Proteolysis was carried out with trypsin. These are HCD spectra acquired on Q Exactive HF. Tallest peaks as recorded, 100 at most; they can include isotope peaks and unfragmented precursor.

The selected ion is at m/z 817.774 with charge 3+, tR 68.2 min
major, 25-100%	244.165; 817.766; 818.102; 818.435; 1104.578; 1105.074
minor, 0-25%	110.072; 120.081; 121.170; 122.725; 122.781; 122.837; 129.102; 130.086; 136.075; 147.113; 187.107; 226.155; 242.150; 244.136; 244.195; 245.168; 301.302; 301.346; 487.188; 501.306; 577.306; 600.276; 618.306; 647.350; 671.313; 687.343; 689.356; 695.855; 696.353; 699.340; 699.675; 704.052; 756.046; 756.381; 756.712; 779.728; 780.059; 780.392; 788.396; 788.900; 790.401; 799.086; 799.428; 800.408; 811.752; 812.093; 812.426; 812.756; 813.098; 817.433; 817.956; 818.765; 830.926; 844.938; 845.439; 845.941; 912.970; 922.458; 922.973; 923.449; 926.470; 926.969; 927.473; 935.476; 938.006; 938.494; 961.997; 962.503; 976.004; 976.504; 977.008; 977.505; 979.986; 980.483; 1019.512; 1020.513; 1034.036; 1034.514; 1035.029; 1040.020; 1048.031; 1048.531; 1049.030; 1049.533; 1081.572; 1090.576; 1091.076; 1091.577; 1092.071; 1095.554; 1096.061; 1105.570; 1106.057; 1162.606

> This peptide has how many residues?
Residues: 23.

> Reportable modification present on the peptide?
None.

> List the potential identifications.
VSYARPSSASIRDANLYVSGLPK
Estimated confidence: 99%

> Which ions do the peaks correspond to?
[(818.102, "p+++ isotope"), (818.435, "p+++ 2nd isotope"), (817.766, "p+++"), (244.165, "y2"), (1105.074, "b21++ isotope"), (1104.578, "b21++"), (818.765, "p+++ 3rd isotope"), (1105.570, "b21++ 2nd isotope"), (1048.531, "b20++ isotope"), (1048.031, "b20++"), (1049.030, "b20++ 2nd isotope"), (844.938, "b16++"), (129.102, "y1-H2O"), (226.155, "y2-H2O"), (926.470, "b17++"), (136.075, "Y immonium"), (147.113, "y1"), (926.969, "b17++ isotope"), (845.439, "b16++ isotope"), (1049.533, "b20++ 3rd isotope"), (976.504, "b18++ isotope"), (245.168, "y2 isotope"), (927.473, "b17++ 2nd isotope"), (976.004, "b18++"), (695.855, "b13++"), (938.006, "y18++"), (788.900, "b15++ isotope"), (845.941, "b16++ 2nd isotope"), (788.396, "b15++"), (1019.512, "b19++"), (501.306, "y5"), (130.086, "y1-NH3"), (577.306, "b5"), (1096.061, "b21-H2O++ isotope"), (977.505, "b18++ 3rd isotope"), (696.353, "b13++ isotope"), (1095.554, "b21-H2O++"), (187.107, "b2"), (687.343, "b13-NH3++"), (977.008, "b18++ 2nd isotope"), (242.150, "y5-H2O++")]

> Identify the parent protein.
ELAV-like protein 4 (Elavl4, Q61701), residues 124 to 146; number of other genes with the same peptide: 2.

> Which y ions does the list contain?
y1, y2, y5 and y18.

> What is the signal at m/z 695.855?
m/z 695.855: b13++, the first 13 residues (VSYARPSSASIRD), charge 2+.